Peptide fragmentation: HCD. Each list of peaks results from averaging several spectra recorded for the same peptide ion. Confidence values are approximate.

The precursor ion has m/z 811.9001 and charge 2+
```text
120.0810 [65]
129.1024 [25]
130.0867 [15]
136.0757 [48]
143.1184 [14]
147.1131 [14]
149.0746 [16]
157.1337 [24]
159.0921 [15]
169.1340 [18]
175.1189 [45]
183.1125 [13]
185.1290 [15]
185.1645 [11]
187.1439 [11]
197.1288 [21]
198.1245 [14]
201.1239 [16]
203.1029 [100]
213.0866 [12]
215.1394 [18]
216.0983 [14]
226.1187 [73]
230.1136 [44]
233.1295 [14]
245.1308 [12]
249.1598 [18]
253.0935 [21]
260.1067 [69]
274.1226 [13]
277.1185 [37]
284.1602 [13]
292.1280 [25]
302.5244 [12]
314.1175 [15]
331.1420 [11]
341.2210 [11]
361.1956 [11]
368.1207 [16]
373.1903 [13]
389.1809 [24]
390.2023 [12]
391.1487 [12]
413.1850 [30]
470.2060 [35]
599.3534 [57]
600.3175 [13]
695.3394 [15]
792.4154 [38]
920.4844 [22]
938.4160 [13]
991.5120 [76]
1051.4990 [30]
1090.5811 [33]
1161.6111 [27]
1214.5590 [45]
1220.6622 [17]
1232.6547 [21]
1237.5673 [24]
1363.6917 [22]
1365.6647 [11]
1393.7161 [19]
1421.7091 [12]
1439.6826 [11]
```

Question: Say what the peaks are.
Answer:
m/z 175.1189: y1
m/z 361.1956: y2
m/z 792.4154: y7
m/z 991.5120: y9
m/z 1090.5811: y10
m/z 1161.6111: y11
m/z 1232.6547: y12
m/z 1363.6917: y13
m/z 260.1067: b2
m/z 391.1487: b3
m/z 274.1226: int. MAA
m/z 331.1420: int. QMA
m/z 373.1903: int. MAAV
m/z 120.0810: imm F
m/z 159.0921: imm W

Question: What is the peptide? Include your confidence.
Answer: MQMAAVAQGFGGIWR
Conf.: 0.99

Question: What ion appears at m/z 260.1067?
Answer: The peak at m/z 260.1067 belongs to b2, i.e. the first 2 residues (MQ), charge 1+.

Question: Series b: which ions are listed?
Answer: b2 and b3.

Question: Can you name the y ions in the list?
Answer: y1, y2, y7, y9, y10, y11, y12 and y13.

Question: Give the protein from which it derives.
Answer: Putative NAD(P)H nitroreductase YdjA (ydjA, P0ACY1), residues 118 to 132.